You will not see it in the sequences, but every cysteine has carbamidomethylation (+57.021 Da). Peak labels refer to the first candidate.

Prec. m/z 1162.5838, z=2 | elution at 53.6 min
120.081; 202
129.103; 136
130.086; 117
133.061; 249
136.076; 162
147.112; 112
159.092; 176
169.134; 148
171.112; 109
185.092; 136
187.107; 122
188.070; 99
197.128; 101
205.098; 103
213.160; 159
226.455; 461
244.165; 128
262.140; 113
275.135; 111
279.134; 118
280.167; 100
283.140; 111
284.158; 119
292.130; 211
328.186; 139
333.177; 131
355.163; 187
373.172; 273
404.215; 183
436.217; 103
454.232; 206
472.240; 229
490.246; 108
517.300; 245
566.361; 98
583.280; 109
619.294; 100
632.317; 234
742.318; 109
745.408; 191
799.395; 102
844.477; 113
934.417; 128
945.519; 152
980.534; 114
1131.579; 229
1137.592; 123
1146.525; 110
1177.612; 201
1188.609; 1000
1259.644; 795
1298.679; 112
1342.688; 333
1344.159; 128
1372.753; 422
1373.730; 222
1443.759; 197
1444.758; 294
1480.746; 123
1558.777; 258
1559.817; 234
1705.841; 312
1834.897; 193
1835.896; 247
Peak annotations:
  147.112 y1
  262.140 y2
  333.177 y3
  404.215 y4
  517.300 y5
  632.317 y6
  745.408 y7
  844.477 y8
  945.519 y9
  1131.579 y11
  1188.609 y12
  1259.644 y13
  1372.753 y14
  1443.759 y15
  1558.777 y16
  1705.841 y17
  1834.897 y18
  490.246 b5
  619.294 b6
  129.103 y1-18
  130.086 y1-17
  373.172 b4-18
  472.240 b5-18
  934.417 b9-18
  213.160 VL internal
  328.186 VLD internal
  120.081 imm(F)
  1444.758 y15 M+1
  1835.896 y18 M+1
Top candidate: STTTVEFDALAGGETVLDLAADK (0.99)
Modifications: none
Elemental formula: C100H162N24O39
Theoretical neutral mass: 2323.1431 Da
Matched intensity: 57%
Bond coverage: 17 of 22
Order taken from the database: S1-V5, G13-E14

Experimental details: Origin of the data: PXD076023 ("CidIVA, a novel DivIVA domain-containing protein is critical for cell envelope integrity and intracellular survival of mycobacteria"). Sample details: organism: Mycobacterium smegmatis; material: cell lysate immunoprecipitate; treatment: anti-FLAG pull-down; time: 12 h growth. The peptides come from proteins digested with trypsin. These are HCD spectra acquired on orbitrap.